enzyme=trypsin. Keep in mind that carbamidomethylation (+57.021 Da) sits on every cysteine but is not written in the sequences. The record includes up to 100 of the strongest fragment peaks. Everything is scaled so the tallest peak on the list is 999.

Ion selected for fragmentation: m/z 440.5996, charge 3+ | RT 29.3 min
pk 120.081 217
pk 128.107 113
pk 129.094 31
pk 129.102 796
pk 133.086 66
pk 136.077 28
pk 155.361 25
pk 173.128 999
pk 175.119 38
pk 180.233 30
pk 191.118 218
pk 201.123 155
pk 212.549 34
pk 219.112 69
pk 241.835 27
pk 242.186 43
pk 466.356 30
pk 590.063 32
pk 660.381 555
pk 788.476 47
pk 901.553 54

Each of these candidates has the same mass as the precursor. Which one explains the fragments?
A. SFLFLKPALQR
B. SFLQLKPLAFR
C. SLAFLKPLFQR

Candidate C. Totals of matched b and y ions: 1 for A, 1 for B and 5 for C.

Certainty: 99%
Marked peaks:
175.119 y1+
660.381 y5+
788.476 y6+
901.553 y7+
201.123 b2+
173.128 a2+
191.118 internal-AF-CO
219.112 internal-AF
242.186 internal-LK
120.081 immonium F